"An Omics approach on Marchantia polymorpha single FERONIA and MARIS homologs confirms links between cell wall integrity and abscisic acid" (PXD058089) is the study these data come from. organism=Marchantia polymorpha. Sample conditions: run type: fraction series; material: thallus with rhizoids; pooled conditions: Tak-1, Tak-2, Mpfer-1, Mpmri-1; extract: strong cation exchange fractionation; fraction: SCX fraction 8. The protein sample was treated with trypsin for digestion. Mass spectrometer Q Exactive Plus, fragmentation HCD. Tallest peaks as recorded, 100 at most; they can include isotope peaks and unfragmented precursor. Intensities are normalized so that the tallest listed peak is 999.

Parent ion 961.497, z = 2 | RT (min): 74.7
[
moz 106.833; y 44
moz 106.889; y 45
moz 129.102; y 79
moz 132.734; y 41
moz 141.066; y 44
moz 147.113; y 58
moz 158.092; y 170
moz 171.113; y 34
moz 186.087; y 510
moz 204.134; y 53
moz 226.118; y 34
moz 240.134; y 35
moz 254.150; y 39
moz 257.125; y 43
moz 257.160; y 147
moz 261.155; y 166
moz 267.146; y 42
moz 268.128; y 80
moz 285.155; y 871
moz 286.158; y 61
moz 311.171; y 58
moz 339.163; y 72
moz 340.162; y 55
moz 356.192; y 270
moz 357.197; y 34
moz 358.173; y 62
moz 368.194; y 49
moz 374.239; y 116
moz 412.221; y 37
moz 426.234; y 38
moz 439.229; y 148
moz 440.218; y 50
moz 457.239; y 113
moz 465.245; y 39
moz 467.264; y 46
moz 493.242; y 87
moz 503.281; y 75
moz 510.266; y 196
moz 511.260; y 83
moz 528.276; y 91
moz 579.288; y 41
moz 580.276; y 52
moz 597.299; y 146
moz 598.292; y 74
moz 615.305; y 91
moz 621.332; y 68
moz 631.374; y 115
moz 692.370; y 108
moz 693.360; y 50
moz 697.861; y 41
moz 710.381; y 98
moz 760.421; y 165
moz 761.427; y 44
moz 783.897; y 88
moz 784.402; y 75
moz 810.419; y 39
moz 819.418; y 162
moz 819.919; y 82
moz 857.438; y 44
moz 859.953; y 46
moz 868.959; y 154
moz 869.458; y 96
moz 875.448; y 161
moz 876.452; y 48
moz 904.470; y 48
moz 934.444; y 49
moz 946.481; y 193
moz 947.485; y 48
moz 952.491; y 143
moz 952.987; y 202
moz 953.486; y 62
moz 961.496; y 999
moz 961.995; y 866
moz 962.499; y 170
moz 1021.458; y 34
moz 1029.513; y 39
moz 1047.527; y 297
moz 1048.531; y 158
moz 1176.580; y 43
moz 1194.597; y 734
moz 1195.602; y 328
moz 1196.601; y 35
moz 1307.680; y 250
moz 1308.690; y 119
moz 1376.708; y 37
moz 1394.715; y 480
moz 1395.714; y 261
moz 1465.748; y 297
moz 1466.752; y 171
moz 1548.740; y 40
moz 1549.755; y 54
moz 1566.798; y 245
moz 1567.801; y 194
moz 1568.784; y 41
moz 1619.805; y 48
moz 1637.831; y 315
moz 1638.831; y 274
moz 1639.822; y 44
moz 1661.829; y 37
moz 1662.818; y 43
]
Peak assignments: 147.113 (y1), 204.134 (y2), 261.155 (y3), 374.239 (y4), 503.281 (y5), 631.374 (y6), 760.421 (y7), 946.481 (y9), 1194.597 (y11), 1307.680 (y12), 1394.715 (y13), 697.861 (y13^2), 1465.748 (y14), 1566.798 (y15), 783.897 (y15^2), 1637.831 (y16), 819.418 (y16^2), 868.959 (y17^2), 904.470 (y18^2), 186.087 (b2), 285.155 (b3), 356.192 (b4), 457.239 (b5), 528.276 (b6), 615.305 (b7), 1548.740 (b15), 1661.829 (b16), 129.102 (y1-H2O), 1029.513 (y10-H2O), 1176.580 (y11-H2O), 1376.708 (y13-H2O), 810.419 (y16-H2O^2), 859.953 (y17-H2O^2), 267.146 (b3-H2O), 268.128 (b3-NH3), 339.163 (b4-NH3), 439.229 (b5-H2O), 510.266 (b6-H2O), 597.299 (b7-H2O), 710.381 (b8-H2O), 158.092 (a2), 257.160 (a3), 952.491 (prec-H2O^2), 952.987 (prec-NH3^2), 961.496 (prec^2), 171.113 (internal-AV), 286.158 (b3 isotope), 357.197 (b4 isotope), 761.427 (y7 isotope), 784.402 (y15^2 isotope), 819.919 (y16^2 isotope), 869.458 (y17^2 isotope), 947.485 (y9 isotope), 953.486 (prec-NH3^2 isotope), 961.995 (prec^2 isotope), 962.499 (prec^2 2nd isotope), 1195.602 (y11 isotope), 1196.601 (y11 2nd isotope), 1308.690 (y12 isotope), 1395.714 (y13 isotope), 1466.752 (y14 isotope), 1549.755 (b15 isotope), 1567.801 (y15 isotope), 1638.831 (y16 isotope), 1639.822 (y16 2nd isotope), 1662.818 (b16 isotope)
Putative IDs:
1. NAVATASIFTADEKELGGK 99%
Modified residues: none | Elemental formula: C83H136N22O30 | Calculated mass: 1920.9793 Da | Explained intensity: 84% | Backbone bonds with an ion: 16 of 18 | Protein: 23 kDa subunit of oxygen evolving system of photosystem II (AXG93_509s1070, A0A176WBP4) | Position in protein: 203-221 | Taxon: Marchantia polymorpha | Neutral mass: 1920.979 Da